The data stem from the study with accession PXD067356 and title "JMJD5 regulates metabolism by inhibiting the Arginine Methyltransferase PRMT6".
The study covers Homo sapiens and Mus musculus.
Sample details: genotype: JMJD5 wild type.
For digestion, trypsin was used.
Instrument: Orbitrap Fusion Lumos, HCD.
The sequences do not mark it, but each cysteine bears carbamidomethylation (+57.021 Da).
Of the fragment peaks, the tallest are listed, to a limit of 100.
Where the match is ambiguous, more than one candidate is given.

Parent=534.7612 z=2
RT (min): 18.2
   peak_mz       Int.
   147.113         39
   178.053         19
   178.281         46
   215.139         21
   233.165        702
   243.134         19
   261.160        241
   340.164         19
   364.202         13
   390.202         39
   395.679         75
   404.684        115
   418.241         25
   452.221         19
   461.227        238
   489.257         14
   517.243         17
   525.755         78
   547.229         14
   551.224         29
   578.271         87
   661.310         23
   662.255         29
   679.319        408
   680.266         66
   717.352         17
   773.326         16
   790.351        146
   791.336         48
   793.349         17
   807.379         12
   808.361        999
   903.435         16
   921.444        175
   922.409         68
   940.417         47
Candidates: {"FLETCRDK": "very strong, 99%"}
Mods: only the fixed ones
Formula: C45H73N13O15S
Theoretical neutral mass: 1067.5070 Da
Precursor error: +0.8 ppm
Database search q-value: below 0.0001
Observed mass: 1067.508 Da
Peak identities: y1 at 147.113; LE-CO internal at 215.139; a2 at 233.165; LE internal at 243.134; b2 at 261.160; y5++ at 340.164; b3 at 390.202; b6-NH3++ at 395.679; y6++ at 404.684; y3 at 418.241; y7-H2O++ at 452.221; y7++ at 461.227; p-H2O++ at 525.755; ETCR internal at 547.229; y4 at 578.271; y5-H2O at 661.310; y5 at 679.319; b6-NH3 at 790.351; y6-NH3 at 791.336; b6 at 807.379; y6 at 808.361; y7-H2O at 903.435; y7 at 921.444; b7 at 922.409